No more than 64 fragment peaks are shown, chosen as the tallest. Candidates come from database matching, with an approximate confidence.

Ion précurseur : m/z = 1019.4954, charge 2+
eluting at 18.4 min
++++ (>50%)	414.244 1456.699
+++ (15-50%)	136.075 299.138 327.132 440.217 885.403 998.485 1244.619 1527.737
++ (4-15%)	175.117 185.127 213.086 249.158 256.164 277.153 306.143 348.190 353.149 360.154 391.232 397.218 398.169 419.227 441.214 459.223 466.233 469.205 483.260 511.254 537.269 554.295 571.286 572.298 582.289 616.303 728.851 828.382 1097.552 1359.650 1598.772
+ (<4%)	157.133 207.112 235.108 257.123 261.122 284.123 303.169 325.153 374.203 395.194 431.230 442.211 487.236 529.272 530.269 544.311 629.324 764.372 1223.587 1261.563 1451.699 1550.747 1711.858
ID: YYLAAPDFVLGPDSDPAAR [very high, 99%]
Modifications: none | Molecular formula: C94H136N22O29 | Calculated mass: 2036.9844 Da | Precursor error: -4.0 ppm | Bonds covered: 14 of 18 | Order not fixed by the main ion series: P12-D13, P16-A18
Peaks accounted for: 175.117 (y(1) +R), 414.244 (y(4) +PAA), 529.272 (y(5) +D), 616.303 (y(6) +S), 828.382 (y(8) +PD), 885.403 (y(9) +G), 998.485 (y(10) +L), 1097.552 (y(11) +V), 1244.619 (y(12) +F), 1359.650 (y(13) +D), 1456.699 (y(14) +P), 728.851 (y(14)^2), 1527.737 (y(15) +A), 764.372 (y(15)^2), 1598.772 (y(16) +A), 1711.858 (y(17) +L), 327.132 (b(2) +YY), 440.217 (b(3) +L), 511.254 (b(4) +A), 582.289 (b(5) +A), 397.218 (y(4)-NH3), 299.138 (a(2)), 483.260 (a(4)), 554.295 (a(5)), 157.133 (internal LA-CO), 185.127 (internal LA), 213.086 (internal PD), 249.158 (internal YL-CO), 256.164 (internal LAA), 277.153 (internal YL), 284.123 (internal APD), 348.190 (internal YLA), 360.154 (internal PDF), 419.227 (internal YLAA), 459.223 (internal PDFV), 629.324 (internal PDFVLG), 136.075 (immonium Y)

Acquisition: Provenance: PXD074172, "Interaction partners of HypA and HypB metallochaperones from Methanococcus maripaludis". Organism: Methanococcus maripaludis. The sample: material: Strep-Tactin affinity-purified protein complexes. The digestion used trypsin. The spectra were recorded on Orbitrap Fusion Lumos.